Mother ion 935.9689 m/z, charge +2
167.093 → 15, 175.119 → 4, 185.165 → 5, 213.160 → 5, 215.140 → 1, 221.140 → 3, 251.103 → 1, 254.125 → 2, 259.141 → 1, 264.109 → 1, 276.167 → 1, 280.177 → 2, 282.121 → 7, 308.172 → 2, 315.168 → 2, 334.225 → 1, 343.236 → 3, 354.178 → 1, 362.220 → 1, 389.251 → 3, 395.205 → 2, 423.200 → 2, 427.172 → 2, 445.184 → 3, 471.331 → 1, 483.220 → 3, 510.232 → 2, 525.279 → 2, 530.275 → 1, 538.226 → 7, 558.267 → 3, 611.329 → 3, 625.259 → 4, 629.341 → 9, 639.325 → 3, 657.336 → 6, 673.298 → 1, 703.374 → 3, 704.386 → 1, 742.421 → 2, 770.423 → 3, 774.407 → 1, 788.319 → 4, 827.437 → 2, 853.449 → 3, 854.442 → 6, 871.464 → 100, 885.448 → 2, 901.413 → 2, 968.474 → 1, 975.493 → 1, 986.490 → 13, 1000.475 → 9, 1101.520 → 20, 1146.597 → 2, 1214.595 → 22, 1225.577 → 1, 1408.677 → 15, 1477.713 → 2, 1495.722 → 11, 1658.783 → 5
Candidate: VLYSH[Carbamidomethyl]LDDPAGQEITR
Probability: 0.90
Competing matches: n/a
PTMs: carbamidomethylation on H5; Chemical formula: C81H127N23O28; Theoretical neutral mass: 1869.9221 Da; Mass error: +0.6 ppm; Matched intensity: 86%; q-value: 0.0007; Observed mass: 1869.923 Da
Fragment matches: 175.119 y(1) | 185.165 a(2) | 213.160 b(2) | 215.140 IT internal | 251.103 YS internal | 254.125 SH[Carbamidomethyl]-CO internal | 259.141 y(2)-NH3 | 264.109 SH[Carbamidomethyl]-H2O internal | 276.167 y(2) | 280.177 H[Carbamidomethyl]L-CO internal | 282.121 SH[Carbamidomethyl] internal | 308.172 H[Carbamidomethyl]L internal | 354.178 PAGQ internal | 389.251 y(3) | 395.205 SH[Carbamidomethyl]L internal | 423.200 H[Carbamidomethyl]LD internal | 427.172 YSH[Carbamidomethyl]-H2O internal | 445.184 YSH[Carbamidomethyl] internal | 483.220 PAGQE internal | 510.232 SH[Carbamidomethyl]LD internal | 538.226 H[Carbamidomethyl]LDD internal | 558.267 LYSH[Carbamidomethyl] internal | 629.341 a(5) | 639.325 b(5)-H2O | 657.336 b(5) | 703.374 y(6) | 742.421 a(6) | 770.423 b(6) | 774.407 y(7) | 853.449 y(8)-H2O | 854.442 y(8)-NH3 | 871.464 y(8) | 885.448 b(7) | 968.474 y(9)-H2O | 986.490 y(9) | 1000.475 b(8) | 1101.520 y(10) | 1214.595 y(11) | 1225.577 b(11) | 1408.677 y(12) | 1477.713 y(13)-H2O | 1495.722 y(13) | 1658.783 y(14)

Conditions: Spermatostyles microdissected from seminal vesicles, sperm removed, solubilised in Laemmli buffer, separated by SDS-PAGE into 4 slices, in-gel trypsin digestion; nanoLC C18 90 min gradient on Orbitrap Fusion Lumos, data-dependent top-20 CID MS/MS. Experimental condition: organism: Cuerna striata; material: spermatostyles (pooled from several males); extract: SDS-PAGE gel slice, in-gel tryptic digest; fraction: gel slice 3. The sample was digested using trypsin. Analysis was carried out on Orbitrap Fusion Lumos.